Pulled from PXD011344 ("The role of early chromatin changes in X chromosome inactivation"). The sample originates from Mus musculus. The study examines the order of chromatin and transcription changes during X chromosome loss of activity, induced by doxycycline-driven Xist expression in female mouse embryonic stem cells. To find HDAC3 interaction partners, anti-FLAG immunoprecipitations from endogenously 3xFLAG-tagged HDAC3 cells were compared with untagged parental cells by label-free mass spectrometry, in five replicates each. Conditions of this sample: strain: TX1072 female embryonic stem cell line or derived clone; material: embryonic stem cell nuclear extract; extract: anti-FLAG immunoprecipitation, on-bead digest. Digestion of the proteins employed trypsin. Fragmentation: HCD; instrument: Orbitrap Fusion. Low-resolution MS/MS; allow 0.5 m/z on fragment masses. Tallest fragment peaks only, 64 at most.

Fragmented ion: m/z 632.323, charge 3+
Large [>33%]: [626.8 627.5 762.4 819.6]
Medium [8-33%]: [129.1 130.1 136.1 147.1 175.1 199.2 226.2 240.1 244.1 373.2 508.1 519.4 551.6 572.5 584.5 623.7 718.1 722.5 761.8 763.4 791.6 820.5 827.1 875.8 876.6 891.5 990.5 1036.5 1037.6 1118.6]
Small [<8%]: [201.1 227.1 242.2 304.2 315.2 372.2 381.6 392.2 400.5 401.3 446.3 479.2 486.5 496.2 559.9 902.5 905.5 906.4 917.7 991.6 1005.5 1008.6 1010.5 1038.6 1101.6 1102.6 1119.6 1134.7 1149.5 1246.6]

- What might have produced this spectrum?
  GSLDYLKQVENETRDK
Probability: 99%
Other possibilities: none found

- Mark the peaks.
  147.1 (y1), 519.4 (y4), 762.4 (y6), 891.5 (y7), 446.3 (y7(2+)), 990.5 (y8), 1118.6 (y9), 559.9 (y9(2+)), 1246.6 (y10), 761.8 (y12(2+)), 819.6 (y13(2+)), 875.8 (y14(2+)), 584.5 (y14(3+)), 373.2 (b4), 905.5 (b8), 129.1 (y1-18), 244.1 (y2-18), 1101.6 (y9-17), 240.1 (b3-18), 136.1 (immonium Y), 763.4 (y6+i), 991.6 (y8+i), 1102.6 (y9-17+i), 1119.6 (y9+i)

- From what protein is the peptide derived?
  Leucine zipper protein 1 (Luzp1, Q8R4U7), residues 260 to 275.

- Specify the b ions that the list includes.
  b4 and b8.

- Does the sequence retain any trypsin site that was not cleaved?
  The peptide has 2, after K7 and R14.

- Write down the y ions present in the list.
  y1, y4, y6, y7, y8, y9, y10, y12, y13 and y14.